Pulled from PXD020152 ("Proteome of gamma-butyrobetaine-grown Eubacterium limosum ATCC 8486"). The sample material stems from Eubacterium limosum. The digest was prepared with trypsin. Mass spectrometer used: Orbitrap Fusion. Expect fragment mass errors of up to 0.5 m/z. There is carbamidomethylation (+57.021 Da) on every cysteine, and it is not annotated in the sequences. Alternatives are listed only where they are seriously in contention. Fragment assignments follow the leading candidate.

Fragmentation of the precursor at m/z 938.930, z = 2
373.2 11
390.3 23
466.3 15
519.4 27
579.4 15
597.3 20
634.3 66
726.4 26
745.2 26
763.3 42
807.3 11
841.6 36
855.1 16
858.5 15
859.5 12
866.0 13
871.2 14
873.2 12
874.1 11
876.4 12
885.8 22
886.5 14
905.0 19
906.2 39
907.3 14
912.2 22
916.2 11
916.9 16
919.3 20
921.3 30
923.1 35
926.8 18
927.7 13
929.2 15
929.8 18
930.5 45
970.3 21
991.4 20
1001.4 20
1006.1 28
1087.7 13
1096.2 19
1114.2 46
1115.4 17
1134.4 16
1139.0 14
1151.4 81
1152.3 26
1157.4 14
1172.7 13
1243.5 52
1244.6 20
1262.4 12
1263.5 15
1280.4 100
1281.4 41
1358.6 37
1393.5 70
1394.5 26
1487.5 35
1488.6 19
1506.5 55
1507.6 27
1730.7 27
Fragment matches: 373.2 y3-NH3, 390.3 y3, 466.3 b5-H2O, 519.4 y4, 579.4 b6-H2O, 597.3 b6, 634.3 y5, 726.4 b7, 745.2 y6-H2O or y12-H2O++, 763.3 y6, 858.5 y7-H2O or a8, 876.4 y7, 886.5 b8, 929.8 p-H2O++, 991.4 y8, 1001.4 b9, 1134.4 y9-NH3, 1151.4 y9, 1152.3 y9 M+1, 1243.5 b11, 1244.6 b11 M+1, 1262.4 y10-H2O, 1263.5 y10-NH3, 1280.4 y10, 1281.4 y10 M+1, 1358.6 b12, 1393.5 y11, 1394.5 y11 M+1, 1487.5 b13, 1488.6 b13 M+1, 1506.5 y12, 1507.6 y12 M+1, 1730.7 b15
Likeliest peptide: EAAVLLECDLEDENEK
Confidence: 99%
Chemical formula: C77H125N19O33S
Calculated monoisotopic mass: 1875.8408 Da
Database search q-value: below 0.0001
Residues the ladder does not order: E1-V4, N14-E15